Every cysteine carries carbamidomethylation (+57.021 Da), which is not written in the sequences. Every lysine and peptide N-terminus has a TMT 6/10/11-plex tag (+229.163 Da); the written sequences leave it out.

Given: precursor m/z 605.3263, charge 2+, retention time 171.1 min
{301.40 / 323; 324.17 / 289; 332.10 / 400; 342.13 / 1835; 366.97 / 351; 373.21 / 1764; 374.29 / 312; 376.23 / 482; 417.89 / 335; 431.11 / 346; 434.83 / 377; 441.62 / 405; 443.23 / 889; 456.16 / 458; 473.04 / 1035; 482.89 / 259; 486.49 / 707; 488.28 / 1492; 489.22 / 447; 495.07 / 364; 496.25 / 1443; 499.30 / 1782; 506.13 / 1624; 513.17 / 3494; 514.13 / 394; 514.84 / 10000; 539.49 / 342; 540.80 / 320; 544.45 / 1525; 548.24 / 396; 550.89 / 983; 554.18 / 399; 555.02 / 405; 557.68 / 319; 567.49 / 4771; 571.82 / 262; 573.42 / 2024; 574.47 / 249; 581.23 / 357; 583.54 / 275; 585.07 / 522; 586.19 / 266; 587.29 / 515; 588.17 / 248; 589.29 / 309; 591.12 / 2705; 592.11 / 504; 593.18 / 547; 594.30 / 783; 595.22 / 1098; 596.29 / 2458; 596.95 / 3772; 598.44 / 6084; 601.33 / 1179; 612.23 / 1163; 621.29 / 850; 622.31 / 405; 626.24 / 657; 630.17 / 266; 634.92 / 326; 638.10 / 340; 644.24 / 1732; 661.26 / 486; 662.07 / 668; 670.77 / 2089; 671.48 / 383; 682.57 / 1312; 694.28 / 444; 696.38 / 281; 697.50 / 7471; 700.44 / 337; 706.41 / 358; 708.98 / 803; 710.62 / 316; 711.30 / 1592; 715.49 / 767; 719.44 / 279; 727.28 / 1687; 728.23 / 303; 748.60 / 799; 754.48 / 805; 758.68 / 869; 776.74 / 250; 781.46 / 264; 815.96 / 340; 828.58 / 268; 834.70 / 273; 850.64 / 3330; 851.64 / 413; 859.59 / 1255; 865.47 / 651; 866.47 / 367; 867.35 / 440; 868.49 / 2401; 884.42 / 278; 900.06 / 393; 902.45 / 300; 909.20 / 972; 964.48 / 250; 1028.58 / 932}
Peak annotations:
m/z 342.13: y2 +CY
m/z 456.16: y3 +N
m/z 513.17: y4 +G
m/z 612.23: y5 +V
m/z 711.30: y6 +V
m/z 867.35: y8 +GV
m/z 499.30: b3 +IGV
m/z 598.44: b4 +V
m/z 697.50: b5 +V
m/z 754.48: b6 +G
m/z 868.49: b7 +N
m/z 1028.58: b8 +C
m/z 595.22: y5-NH3
m/z 694.28: y6-NH3
m/z 596.29: p-H2O^2+
m/z 514.13: y4 isotope
Call: IGVVVGNCY [almost certain, 99%]
Elemental formula: C51[13C]4H89N12[15N]O15S
Calculated monoisotopic mass: 1208.6426 Da
Precursor mass error: -3.8 ppm
Explained intensity: 31%
Cleavages seen: 7 of 8
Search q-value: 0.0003
Protein: Peroxisomal bifunctional enzyme (Ehhadh, P07896)
Position in protein: 468-476
Protein's organism: Rattus norvegicus

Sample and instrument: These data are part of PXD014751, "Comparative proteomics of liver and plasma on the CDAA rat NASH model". Species sampled: Rattus norvegicus. Recorded for this sample: strain: Han Wistar (RjHan:WI); time: 12 weeks on diet; diet: CDAA and CSAA animals mixed in one TMT plex. Protease used: trypsin. Precursors were fragmented using CID; instrument: Orbitrap Fusion Lumos. The fragment scans are low resolution (about ±0.5 m/z).